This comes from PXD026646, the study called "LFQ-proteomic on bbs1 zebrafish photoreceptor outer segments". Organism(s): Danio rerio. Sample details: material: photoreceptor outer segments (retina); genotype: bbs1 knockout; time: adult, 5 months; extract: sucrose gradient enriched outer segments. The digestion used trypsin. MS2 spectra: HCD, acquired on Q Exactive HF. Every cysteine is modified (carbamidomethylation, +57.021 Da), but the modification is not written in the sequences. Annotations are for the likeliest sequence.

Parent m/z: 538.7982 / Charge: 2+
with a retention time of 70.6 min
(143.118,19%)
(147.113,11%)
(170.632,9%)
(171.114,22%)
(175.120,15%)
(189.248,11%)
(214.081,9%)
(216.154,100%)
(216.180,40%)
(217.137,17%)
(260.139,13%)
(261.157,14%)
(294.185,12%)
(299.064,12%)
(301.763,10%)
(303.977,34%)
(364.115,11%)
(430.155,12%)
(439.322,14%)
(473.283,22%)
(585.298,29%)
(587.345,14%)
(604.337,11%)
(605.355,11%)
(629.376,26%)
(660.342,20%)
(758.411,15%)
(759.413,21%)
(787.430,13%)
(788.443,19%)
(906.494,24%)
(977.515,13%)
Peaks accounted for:
a2: 143.118
y1: 147.113
b2: 171.114
y2: 261.157
y5: 660.342
y6: 759.413
y7: 906.494
y8: 977.515
Best match: VAFVNWVNK
Confidence: 99%
Modified residues: none | Elemental formula: C52H77N13O12 | Backbone bonds with an ion: 6 of 8 | Order not shown by the fragments: N5-V7